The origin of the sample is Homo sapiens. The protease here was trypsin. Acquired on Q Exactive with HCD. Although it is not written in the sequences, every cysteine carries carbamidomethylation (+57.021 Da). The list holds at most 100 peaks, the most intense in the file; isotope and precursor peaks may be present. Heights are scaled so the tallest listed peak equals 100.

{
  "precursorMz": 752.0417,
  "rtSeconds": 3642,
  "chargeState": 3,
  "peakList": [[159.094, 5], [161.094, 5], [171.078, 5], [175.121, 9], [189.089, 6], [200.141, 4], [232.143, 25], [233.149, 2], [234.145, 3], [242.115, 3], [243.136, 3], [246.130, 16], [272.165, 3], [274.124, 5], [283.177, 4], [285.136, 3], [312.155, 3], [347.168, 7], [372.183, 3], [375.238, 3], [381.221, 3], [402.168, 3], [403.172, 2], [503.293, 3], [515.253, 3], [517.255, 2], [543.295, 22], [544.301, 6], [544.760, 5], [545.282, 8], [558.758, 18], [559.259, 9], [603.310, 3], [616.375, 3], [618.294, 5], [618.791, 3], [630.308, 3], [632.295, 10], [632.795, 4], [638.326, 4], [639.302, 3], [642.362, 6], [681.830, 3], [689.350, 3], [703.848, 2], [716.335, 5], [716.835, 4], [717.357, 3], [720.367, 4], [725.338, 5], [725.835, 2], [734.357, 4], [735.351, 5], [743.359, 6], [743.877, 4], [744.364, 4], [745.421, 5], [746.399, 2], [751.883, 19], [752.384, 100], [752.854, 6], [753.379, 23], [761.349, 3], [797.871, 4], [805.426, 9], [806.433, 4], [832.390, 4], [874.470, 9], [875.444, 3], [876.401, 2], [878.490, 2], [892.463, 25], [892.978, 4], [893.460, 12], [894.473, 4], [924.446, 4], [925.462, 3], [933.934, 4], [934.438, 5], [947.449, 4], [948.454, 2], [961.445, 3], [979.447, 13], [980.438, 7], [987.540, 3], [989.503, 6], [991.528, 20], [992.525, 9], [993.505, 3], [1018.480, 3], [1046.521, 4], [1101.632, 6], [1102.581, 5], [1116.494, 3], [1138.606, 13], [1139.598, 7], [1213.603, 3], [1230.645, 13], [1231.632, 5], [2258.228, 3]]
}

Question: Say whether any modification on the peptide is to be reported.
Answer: Yes. Modification(s): deamidation on N18.

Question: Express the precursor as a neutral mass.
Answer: M = (m/z − 1.00728) × 3 = 2253.103 Da.

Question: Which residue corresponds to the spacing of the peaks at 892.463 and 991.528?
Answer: A gap of 99.065 fits valine (V), residue mass 99.068.

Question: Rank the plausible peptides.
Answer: TSAKEEDAFHFVSYVPVN(deam)GR - 0.99

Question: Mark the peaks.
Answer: 161.09 is a2; 171.08 is b2-18; 175.12 is y1; 189.09 is b2; 200.14 is internal AK; 232.14 is y2; 233.15 is y2 isotope; 242.12 is b3-18; 285.14 is internal FH; 347.17 is y3; 517.26 is b5; 543.30 is y5; 544.30 is y5 isotope; 558.76 is b10^2+; 559.26 is b10^2+ isotope; 632.30 is b11^2+; 632.80 is b11^2+ isotope; 638.33 is y11^2+; 642.36 is y6; 681.83 is b12^2+; 716.34 is b13-18^2+; 716.84 is b13-18^2+ isotope; 725.34 is b13^2+; 725.84 is b13^2+ isotope; 761.35 is b7; 797.87 is b14-18^2+; 805.43 is y7; 806.43 is y7 isotope; 832.39 is b8; 875.44 is y8-17; 892.46 is y8; 893.46 is y8 isotope; 933.93 is y16^2+; 934.44 is y16^2+ isotope; 961.45 is b9-18; 979.45 is b9; 991.53 is y9; 992.53 is y9 isotope; 1116.49 is b10; 1138.61 is y10

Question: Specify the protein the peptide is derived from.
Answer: Ubiquitin carboxyl-terminal hydrolase isozyme L5 (UCHL5, Q9Y5K5), residues 155 to 174.

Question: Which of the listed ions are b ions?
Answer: b2, b5, b7, b8, b9, b10, b11, b12 and b13.